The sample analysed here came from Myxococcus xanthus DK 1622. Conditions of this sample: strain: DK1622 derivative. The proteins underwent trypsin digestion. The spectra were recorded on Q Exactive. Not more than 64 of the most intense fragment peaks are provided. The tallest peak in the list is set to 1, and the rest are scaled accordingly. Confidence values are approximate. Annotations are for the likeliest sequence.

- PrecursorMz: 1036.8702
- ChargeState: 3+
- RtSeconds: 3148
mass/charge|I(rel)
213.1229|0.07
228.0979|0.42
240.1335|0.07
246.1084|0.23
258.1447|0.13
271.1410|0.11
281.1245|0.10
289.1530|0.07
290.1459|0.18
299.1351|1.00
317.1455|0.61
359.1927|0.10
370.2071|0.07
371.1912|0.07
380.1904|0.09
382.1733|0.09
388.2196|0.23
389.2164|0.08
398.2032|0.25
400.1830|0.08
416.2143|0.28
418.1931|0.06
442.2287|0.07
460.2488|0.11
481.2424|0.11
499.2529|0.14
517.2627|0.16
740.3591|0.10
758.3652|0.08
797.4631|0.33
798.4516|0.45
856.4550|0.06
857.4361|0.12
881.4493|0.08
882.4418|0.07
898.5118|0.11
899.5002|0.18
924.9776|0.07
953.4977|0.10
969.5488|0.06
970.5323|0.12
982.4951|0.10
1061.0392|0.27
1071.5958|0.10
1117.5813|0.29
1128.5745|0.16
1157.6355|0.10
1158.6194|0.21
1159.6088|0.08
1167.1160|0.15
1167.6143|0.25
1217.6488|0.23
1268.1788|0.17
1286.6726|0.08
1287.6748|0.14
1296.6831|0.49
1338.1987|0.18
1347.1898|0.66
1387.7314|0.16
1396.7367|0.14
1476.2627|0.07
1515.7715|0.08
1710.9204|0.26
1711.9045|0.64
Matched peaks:
mz,ion
290.1459,y2
389.2164,y3
460.2488,y4
798.4516,y8
899.5002,y9
970.5323,y10
1071.5958,y11
1158.6194,y12
1286.6726,y13
1387.7314,y14
1515.7715,y15
1711.9045,y17
856.4550,y17 2+
924.9776,y18 2+
953.4977,y19 2+
1061.0392,y21 2+
1117.5813,y22 2+
1167.1160,y23 2+
1217.6488,y24 2+
1268.1788,y25 2+
1296.6831,y26 2+
1347.1898,y27 2+
1396.7367,y28 2+
246.1084,b3
317.1455,b4
416.2143,b5
517.2627,b6
1287.6748,y26-H2O 2+
1338.1987,y27-H2O 2+
228.0979,b3-H2O
299.1351,b4-H2O
398.2032,b5-H2O
499.2529,b6-H2O
758.3652,b9-H2O
857.4361,b10-H2O
289.1530,a4
388.2196,a5
240.1335,internal SAV-H2O
258.1447,internal SAV
359.1927,internal SAVT
371.1912,internal TATP
418.1931,internal TQST
1167.6143,y23 2+ isotope
Leading candidate: SASAVTGTTVISQGHPVQTQSTATPAGLAVN[+0.9840]R [firm]
Mass error: +1.3 ppm | Explained intensity: 81% | Backbone bonds with an ion: 23 of 31 | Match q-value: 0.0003 | From protein: Lipoprotein (MXAN_7199, Q1CWB1) | Position in protein: 203-234